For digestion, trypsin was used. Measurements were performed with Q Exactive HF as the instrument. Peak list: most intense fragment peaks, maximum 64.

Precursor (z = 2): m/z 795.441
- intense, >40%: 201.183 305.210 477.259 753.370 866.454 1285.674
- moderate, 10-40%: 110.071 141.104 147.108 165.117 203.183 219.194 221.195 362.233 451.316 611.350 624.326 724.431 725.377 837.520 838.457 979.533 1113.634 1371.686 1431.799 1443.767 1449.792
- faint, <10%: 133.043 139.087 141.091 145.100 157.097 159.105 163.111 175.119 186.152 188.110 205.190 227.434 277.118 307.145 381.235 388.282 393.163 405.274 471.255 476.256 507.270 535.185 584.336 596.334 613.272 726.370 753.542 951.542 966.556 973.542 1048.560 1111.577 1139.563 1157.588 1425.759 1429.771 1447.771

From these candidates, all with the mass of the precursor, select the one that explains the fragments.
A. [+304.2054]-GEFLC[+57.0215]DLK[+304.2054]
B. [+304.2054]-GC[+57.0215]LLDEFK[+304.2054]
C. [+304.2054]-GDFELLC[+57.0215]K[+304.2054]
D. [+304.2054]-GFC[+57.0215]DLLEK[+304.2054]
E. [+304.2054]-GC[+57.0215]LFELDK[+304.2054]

C; [+304.2054]-GDFELLC[+57.0215]K[+304.2054].

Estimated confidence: almost certain
Assignments:
451.316: y(1)
611.350: y(2)
724.431: y(3)
837.520: y(4)
966.556: y(5)
1113.634: y(6)
362.233: b(1)
477.259: b(2)
624.326: b(3)
753.370: b(4)
866.454: b(5)
979.533: b(6)
1139.563: b(7)
596.334: a(3)
725.377: a(4)
838.457: a(5)
951.542: a(6)
1111.577: a(7)
277.118: int(FE)
133.043: imm. C(cam)
305.210: tag ion